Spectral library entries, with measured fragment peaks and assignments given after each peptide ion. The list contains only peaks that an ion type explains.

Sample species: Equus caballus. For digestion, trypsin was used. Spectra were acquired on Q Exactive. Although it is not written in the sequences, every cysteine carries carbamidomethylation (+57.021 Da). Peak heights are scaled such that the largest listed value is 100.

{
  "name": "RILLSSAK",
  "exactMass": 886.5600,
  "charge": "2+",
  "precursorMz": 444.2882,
  "data": [[129.102, 100, "y1-H2O"], [130.086, 95, "y1-NH3"], [147.113, 89, "y1"], [713.466, 63, "a7"], [670.424, 42, "b6"], [642.429, 29, "a6"], [383.276, 27, "b3"], [652.414, 25, "b6-H2O"], [218.150, 24, "y2"], [741.461, 23, "b7"], [496.360, 20, "b4"], [565.381, 18, "b5-H2O"], [583.392, 13, "b5"], [468.366, 12, "a4"], [200.139, 11, "y2-H2O"], [305.182, 9, "y3"], [392.213, 9, "y4"], [112.087, 8, "R-NH3 immonium"], [201.123, 8, "y2-NH3"], [555.398, 7, "a5"], [435.776, 7, "precursor-NH3++"], [270.192, 6, "b2"], [253.165, 5, "b2-NH3"], [101.108, 5, "K immonium"], [435.283, 5, "precursor-H2O++"], [355.281, 5, "a3"], [366.249, 4, "b3-NH3"]]
}
Estimated confidence: 99%

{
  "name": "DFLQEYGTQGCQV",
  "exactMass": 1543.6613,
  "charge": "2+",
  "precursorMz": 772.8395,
  "data": [[235.108, 100, "a2"], [263.103, 98, "b2"], [228.134, 61, "y2-H2O"], [101.071, 61, "Q immonium"], [229.118, 40, "y2-NH3"], [120.081, 40, "F immonium"], [246.145, 26, "y2"], [376.187, 25, "b3"], [136.076, 22, "Y immonium"], [133.043, 19, "C(cam) immonium"], [346.118, 17, "internal QGC"], [633.288, 14, "b5"], [269.125, 11, "internal GTQ-H2O"], [389.149, 11, "y3-NH3"], [371.192, 11, "internal LQE"], [287.135, 9, "internal GTQ"], [406.173, 8, "y3"], [504.245, 8, "b4"], [118.086, 7, "y1"], [421.171, 6, "internal QEY"], [450.198, 6, "internal YGTQ"], [102.055, 5, "E immonium"]]
}
Estimated confidence: 99%